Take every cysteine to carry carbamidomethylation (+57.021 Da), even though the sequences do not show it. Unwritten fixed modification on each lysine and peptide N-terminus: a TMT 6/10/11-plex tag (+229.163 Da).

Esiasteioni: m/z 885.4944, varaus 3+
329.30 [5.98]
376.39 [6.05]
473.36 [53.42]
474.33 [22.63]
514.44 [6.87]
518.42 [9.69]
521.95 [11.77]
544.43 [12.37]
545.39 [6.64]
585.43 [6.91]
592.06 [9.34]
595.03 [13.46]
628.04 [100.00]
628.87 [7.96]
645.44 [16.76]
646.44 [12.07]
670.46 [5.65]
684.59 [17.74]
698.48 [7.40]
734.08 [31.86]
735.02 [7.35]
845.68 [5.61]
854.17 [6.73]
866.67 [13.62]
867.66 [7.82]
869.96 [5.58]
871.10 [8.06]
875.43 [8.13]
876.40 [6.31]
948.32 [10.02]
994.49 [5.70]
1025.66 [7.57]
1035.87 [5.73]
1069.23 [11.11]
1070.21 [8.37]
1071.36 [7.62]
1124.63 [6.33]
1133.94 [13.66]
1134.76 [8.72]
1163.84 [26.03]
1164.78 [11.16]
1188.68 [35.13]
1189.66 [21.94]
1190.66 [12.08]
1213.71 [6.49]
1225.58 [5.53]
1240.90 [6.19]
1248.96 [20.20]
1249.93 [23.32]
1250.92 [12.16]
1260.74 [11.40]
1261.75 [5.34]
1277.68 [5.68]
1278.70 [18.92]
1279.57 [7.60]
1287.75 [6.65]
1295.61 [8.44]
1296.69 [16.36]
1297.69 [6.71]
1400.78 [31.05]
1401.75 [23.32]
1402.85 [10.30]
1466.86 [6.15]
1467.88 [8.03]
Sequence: VGQALSTRPDLVPPAYLEELTR
Assignment confidence: secure
Modifications: only the fixed ones | Monoisotopic mass: 2653.4642 Da | Error: -1.1 ppm | Backbone bonds with an ion: 14 of 21 | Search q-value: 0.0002 | Stretches of unproven order: G2-Q3, S6-R8, P9-D10, L17-E18, L20-T21
Interpreted peaks: 329.30 [b1], 514.44 [b3], 518.42 [y4], 521.95 [b8^2+], 585.43 [b4], 595.03 [y10^2+], 628.04 [b10^2+], 670.46 [a5], 684.59 [b11^2+], 698.48 [b5], 734.08 [b12^2+], 866.67 [b15^2+], 948.32 [b16^2+], 994.49 [y8], 1025.66 [b8-17], 1035.87 [y18^2+], 1069.23 [b18^2+], 1124.63 [b19-18^2+], 1133.94 [b19^2+], 1163.84 [y21^2+], 1188.68 [y10], 1189.66 [y10 13C], 1240.90 [b21^2+], 1287.75 [y11], 1400.78 [y12], 1401.75 [y12 13C], 1466.86 [b12]

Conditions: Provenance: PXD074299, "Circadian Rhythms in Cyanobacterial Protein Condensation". Sample origin: Synechococcus elongatus PCC 7942 = FACHB-805. Sample conditions: strain: PCC 7942; time: dawn; extract: soluble supernatant fraction. Protein digestion was performed with trypsin. Recorded with CID fragmentation (instrument: Orbitrap Fusion Lumos). Low-resolution MS/MS; allow 0.5 m/z on fragment masses.